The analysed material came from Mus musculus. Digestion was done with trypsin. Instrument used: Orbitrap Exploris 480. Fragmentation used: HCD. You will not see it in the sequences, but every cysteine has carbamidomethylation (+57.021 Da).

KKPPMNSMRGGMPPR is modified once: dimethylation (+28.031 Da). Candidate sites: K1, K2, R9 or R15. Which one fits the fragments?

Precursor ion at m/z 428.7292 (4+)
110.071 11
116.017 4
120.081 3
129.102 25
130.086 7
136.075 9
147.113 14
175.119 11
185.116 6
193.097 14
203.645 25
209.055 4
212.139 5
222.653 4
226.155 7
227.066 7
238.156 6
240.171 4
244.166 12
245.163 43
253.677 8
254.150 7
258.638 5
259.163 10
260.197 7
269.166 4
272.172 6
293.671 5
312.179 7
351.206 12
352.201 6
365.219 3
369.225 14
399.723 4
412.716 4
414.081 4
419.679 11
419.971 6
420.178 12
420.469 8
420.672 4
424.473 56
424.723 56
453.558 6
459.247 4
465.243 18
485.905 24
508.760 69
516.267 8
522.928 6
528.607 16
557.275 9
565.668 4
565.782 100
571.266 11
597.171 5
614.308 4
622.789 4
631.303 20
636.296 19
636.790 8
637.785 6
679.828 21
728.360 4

Assigned site R9: KKPPMNSMR[Dimethyl]GGMPPR. When tested against y1 at 175.119, y3^2 at 185.116 and y3 at 369.225, the placement at R9 holds and the placement at R15 does not. The evidence from b2^2 at 129.102, y9^2 at 508.760 and y10^2 at 565.782 fits R9 and not K2. Judged by b2^2 at 129.102, y9^2 at 508.760 and y10^2 at 565.782, the fit is to R9 and not to K1.

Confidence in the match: 90%
Ion assignments: b2^2 = 129.10 | y1 = 175.12 | y3^2 = 185.12 | b4^2 = 226.16 | b2-NH3 = 240.17 | y2 = 272.17 | y3-NH3 = 352.20 | y3 = 369.23 | y7^2 = 399.72 | p-NH3^4 = 424.47 | p-NH3^4+i = 424.72 | y12^3 = 453.56 | y8^2 = 465.24 | y13^3 = 485.91 | y9^2 = 508.76 | y14^3 = 528.61 | y10-NH3^2 = 557.28 | y10^2 = 565.78 | y6 = 614.31 | y11-NH3^2 = 622.79 | y11^2 = 631.30 | y12^2 = 679.83 | y13^2 = 728.36